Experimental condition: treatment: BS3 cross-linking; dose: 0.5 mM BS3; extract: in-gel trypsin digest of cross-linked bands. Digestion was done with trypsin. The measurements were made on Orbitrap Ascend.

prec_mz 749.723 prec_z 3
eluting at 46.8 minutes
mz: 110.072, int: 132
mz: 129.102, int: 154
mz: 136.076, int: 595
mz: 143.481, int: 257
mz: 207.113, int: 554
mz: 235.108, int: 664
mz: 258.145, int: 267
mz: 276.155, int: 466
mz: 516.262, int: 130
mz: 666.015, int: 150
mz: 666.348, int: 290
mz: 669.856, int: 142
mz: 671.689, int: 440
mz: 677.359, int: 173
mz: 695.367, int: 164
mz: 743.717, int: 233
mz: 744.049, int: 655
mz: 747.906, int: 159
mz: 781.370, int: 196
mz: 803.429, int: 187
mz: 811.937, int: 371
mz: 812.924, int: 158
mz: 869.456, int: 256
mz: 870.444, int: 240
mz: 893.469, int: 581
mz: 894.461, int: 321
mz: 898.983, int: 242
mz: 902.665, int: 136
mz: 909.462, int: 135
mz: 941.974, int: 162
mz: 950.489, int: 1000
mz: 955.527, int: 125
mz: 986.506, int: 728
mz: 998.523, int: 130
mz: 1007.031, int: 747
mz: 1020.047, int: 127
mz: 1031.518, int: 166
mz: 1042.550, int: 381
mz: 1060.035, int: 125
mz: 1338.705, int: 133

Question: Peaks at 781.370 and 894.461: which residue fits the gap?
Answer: Spacing 113.091 -> leucine or isoleucine (L/I), residue mass 113.084.

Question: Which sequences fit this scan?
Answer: YALNYQRPPLHIDKFDEK
Certainty: 0.99
Lower-ranked matches: nothing close

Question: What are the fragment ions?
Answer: 110.072 [imm H], 129.102 [y1-H2O], 136.076 [imm Y], 207.113 [a2], 235.108 [b2], 258.145 [y2-H2O], 276.155 [y2], 516.262 [y8++], 666.348 [y5], 669.856 [y11++], 671.689 [y16+++], 677.359 [b11++], 695.367 [y17+++], 743.717 [p-H2O+++], 744.049 [p-NH3+++], 747.906 [y12++], 781.370 [y6], 803.429 [y13-NH3++], 811.937 [y13++], 893.469 [y14++], 894.461 [y7], 909.462 [b7], 941.974 [y15-NH3++], 950.489 [y15++], 986.506 [b16++], 998.523 [y16-NH3++], 1007.031 [y16++], 1031.518 [y8], 1042.550 [y17++], 1338.705 [y11]